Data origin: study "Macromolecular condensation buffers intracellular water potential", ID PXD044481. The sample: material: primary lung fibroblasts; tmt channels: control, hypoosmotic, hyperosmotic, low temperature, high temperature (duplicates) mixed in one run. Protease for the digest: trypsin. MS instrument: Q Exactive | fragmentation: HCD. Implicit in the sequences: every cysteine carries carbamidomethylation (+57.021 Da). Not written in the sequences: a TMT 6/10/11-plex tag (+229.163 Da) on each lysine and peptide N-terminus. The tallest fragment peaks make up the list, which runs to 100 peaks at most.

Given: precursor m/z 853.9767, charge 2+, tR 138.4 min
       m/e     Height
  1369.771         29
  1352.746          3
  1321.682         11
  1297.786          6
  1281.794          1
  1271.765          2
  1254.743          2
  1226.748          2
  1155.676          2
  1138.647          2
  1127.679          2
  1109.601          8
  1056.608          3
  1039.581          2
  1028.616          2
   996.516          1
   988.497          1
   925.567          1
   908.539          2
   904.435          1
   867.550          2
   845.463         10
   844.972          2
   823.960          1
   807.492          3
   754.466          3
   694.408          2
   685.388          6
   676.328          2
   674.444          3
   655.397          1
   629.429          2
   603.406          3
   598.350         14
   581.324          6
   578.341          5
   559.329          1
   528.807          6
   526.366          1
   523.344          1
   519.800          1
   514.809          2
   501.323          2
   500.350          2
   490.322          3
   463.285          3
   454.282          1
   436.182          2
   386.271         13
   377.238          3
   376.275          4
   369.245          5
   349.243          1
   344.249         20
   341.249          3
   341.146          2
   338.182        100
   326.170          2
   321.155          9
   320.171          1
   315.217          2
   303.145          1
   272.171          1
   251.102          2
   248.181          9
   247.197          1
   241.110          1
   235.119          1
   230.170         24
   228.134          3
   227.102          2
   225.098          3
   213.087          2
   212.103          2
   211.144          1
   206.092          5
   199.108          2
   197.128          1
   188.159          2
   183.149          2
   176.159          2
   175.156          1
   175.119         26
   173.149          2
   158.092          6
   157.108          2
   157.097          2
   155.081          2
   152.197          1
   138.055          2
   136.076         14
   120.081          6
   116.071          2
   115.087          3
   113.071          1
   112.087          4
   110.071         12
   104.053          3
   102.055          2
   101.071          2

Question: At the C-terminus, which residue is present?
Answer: Arginine, symbol R.

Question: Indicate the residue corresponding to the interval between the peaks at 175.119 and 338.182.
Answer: The residue mass of tyrosine (Y) is 163.063, which matches the gap of 163.063.

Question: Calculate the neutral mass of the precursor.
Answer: Taking the proton mass 1.00728 off the m/z and then multiplying by 2 gives 1705.939 Da.

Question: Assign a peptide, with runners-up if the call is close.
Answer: RPDLLTMVVDYR (very high)

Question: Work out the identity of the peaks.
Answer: [(104.053, "Imm-M"), (112.087, "Imm-R-NH3"), (136.076, "Imm-Y"), (157.108, "y1-H2O"), (158.092, "y1-NH3"), (175.119, "y1"), (213.087, "int. PD"), (230.170, "whole tag"), (320.171, "y2-H2O"), (321.155, "y2-NH3"), (326.170, "int. PDL"), (338.182, "y2"), (386.271, "b1"), (436.182, "y3-NH3"), (454.282, "b6-H2O 2+"), (463.285, "b6 2+"), (519.800, "b7-H2O 2+"), (528.807, "b7 2+"), (578.341, "b8 2+"), (581.324, "b3-NH3"), (598.350, "b3"), (685.388, "b10 2+"), (694.408, "b4-NH3"), (807.492, "b5-NH3"), (844.972, "precursor-H2O 2+"), (845.463, "precursor-NH3 2+"), (908.539, "b6-NH3"), (925.567, "b6"), (996.516, "y8"), (1028.616, "a7"), (1039.581, "b7-NH3"), (1056.608, "b7"), (1109.601, "y9"), (1127.679, "a8"), (1138.647, "b8-NH3"), (1155.676, "b8"), (1226.748, "a9"), (1254.743, "b9"), (1321.682, "y11"), (1352.746, "b10-NH3"), (1369.771, "b10")]
Likely interfering peptide: GLTPGVIYEGQLISIQQYGHR (3+), giving b3 501.323, b5 655.397, b6 754.466, b7 867.550, y8 988.497